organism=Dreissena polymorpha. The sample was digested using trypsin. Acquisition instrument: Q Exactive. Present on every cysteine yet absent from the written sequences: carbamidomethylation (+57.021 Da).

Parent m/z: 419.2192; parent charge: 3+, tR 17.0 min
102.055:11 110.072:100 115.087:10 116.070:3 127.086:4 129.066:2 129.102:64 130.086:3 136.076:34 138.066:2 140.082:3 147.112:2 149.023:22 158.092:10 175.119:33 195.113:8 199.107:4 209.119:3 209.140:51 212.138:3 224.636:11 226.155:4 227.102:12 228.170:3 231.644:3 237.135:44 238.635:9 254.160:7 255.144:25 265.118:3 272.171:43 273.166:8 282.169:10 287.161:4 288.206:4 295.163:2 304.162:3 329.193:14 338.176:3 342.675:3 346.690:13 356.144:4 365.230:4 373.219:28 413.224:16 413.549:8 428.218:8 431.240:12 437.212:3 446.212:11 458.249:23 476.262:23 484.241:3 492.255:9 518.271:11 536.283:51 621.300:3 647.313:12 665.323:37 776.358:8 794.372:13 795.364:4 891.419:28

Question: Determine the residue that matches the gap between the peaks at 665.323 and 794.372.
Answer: Gap 129.049: glutamate (E), residue mass 129.043.

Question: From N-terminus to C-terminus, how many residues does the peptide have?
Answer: 10 residues long.

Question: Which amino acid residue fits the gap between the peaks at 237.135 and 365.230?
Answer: They sit 128.095 apart, and that matches lysine (K) (residue mass 128.095).

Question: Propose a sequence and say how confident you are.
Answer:
1. HVKPEEYTPR - near certain

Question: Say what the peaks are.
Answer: 110.072 imm. H | 209.140 a2 | 536.283 y4 | 237.135 b2 | 272.171 y2 | 665.323 y5 | 136.076 imm. Y | 175.119 y1 | 373.219 y3 | 891.419 y7 | 255.144 y2-NH3 | 794.372 y6 | 647.313 y5-H2O | 227.102 internal PE | 518.271 y4-H2O | 102.055 imm. E | 446.212 y7(2+) | 158.092 y1-NH3 | 776.358 y6-H2O | 413.549 parent-NH3(3+) | 254.160 y2-H2O | 199.107 internal TP | 287.161 b5-H2O(2+) | 365.230 b3 | 356.144 internal PEE | 226.155 internal KP | 437.212 y7-H2O(2+) | 265.118 internal YT | 231.644 b4(2+) | 228.170 internal VK | 484.241 internal KPEE

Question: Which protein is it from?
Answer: Actin-modulator (DPMN_121119, A0A9D4GPX7), residues 157 to 166; the same sequence is also encoded elsewhere (other genes: 3).

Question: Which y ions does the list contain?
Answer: y1, y2, y3, y4, y5, y6 and y7.

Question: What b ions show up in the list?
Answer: b2, b3 and b4.

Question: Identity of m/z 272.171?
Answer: The ion observed at m/z 272.171 is y2. It represents the last 2 residues (PR), charge 1+.